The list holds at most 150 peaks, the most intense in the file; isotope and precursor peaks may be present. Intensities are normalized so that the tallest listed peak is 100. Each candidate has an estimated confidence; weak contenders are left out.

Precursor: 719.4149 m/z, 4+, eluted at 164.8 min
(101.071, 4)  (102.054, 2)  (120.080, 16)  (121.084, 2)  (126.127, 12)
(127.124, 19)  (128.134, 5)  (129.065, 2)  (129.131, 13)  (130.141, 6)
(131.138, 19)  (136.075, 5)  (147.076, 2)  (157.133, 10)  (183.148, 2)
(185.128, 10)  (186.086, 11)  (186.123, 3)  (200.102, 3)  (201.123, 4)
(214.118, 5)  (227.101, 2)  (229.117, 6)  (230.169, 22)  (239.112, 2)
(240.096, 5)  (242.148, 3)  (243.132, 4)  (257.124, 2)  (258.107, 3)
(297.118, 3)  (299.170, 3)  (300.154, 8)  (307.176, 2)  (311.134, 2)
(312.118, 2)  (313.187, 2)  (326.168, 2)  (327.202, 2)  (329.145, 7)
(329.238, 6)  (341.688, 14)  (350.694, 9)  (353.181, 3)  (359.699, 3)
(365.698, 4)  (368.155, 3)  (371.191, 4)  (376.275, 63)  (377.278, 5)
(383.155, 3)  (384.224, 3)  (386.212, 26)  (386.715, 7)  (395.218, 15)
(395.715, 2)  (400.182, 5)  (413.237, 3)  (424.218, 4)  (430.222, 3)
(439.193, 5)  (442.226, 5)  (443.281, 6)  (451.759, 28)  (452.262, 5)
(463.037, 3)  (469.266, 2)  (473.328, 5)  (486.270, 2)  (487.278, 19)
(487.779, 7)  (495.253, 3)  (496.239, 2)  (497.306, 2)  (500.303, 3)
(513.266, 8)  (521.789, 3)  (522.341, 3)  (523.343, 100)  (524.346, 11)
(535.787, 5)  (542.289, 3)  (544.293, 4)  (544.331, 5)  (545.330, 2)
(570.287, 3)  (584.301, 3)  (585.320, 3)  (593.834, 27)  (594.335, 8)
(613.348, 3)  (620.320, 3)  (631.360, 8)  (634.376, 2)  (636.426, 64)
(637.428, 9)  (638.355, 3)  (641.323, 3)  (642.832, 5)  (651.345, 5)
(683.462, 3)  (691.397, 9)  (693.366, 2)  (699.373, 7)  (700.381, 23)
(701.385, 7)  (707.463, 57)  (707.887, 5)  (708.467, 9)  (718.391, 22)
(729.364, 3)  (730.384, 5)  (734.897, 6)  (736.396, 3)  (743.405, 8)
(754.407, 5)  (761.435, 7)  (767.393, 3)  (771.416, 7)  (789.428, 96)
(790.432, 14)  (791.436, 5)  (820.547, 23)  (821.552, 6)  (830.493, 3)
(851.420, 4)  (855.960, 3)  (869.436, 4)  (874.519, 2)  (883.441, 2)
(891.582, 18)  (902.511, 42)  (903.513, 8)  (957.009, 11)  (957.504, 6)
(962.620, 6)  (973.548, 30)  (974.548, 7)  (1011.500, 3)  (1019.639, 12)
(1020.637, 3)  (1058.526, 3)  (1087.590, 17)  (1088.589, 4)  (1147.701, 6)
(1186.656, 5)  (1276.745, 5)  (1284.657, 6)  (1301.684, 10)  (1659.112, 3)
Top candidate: [+229.1629]-VNTSSALANVDLALEQGAALALFK[+229.1629]
Confidence in the match: almost certain
Modifications: a TMT 6/10/11-plex tag on the N-terminus and a TMT 6/10/11-plex tag on K24
Precursor mass error: +1.3 ppm
Intensity explained: 69%
Backbone bonds with an ion: 20 of 23
Source protein: IQ motif containing GTPase activating protein 1 (IQGAP1, A0ABI7Y4J9)
Organism: Felis catus
Neutral mass: 2873.630 Da
Annotation: 376.275 y1, 523.343 y2, 636.426 y3, 707.463 y4, 820.547 y5, 891.582 y6, 962.620 y7, 1019.639 y8, 1147.701 y9, 1276.745 y10, 329.238 b1, 443.281 b2, 544.331 b3, 631.360 b4, 789.428 b6, 902.511 b7, 973.548 b8, 1087.590 b9, 1186.656 b10, 1301.684 b11, 613.348 b4-H2O, 700.381 b5-H2O, 771.416 b6-H2O, 1284.657 b11-NH3, 761.435 a6, 874.519 a7, 129.065 internal GA, 157.133 internal AL-CO, 185.128 internal AL, 186.086 internal AN, 186.123 internal NV-CO, 200.102 internal GAA, 201.123 internal DL-CO, 214.118 internal NV, 229.117 internal DL, 240.096 internal EQ-H2O, 243.132 internal LE, 257.124 internal QGA, 258.107 internal EQ, 299.170 internal LAN, 300.154 internal DLA, 313.187 internal GAAL, 327.202 internal AALA, 329.145 internal NVD, 353.181 internal LEQ-H2O, 371.191 internal LEQ, 400.182 internal ANVD, 413.237 internal DLAL, 442.226 internal NVDL, 101.071 imm. Q, 102.054 imm. E, 120.080 imm. F, 230.169 cleaved tag, 126.127 tag reporter, 127.124 tag reporter, 128.134 tag reporter, 129.131 tag reporter, 130.141 tag reporter, 131.138 tag reporter, 121.084 imm. F M+1, 377.278 y1 M+1, 524.346 y2 M+1, 545.330 b3 M+1, 637.428 y3 M+1, 701.385 b5-H2O M+1, 708.467 y4 M+1, 790.432 b6 M+1, 791.436 b6 M+2, 821.552 y5 M+1, 903.513 b7 M+1, 974.548 b8 M+1, 1020.637 y8 M+1, 1088.589 b9 M+1

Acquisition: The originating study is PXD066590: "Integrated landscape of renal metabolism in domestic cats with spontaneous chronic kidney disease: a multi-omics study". Sample source (organism): Felis catus. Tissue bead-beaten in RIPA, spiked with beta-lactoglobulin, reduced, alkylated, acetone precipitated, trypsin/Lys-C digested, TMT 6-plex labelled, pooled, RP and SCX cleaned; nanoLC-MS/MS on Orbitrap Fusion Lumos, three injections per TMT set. Conditions of this sample: material: kidney cortex. Proteins were subjected to digestion with trypsin. Run on Orbitrap Fusion Lumos.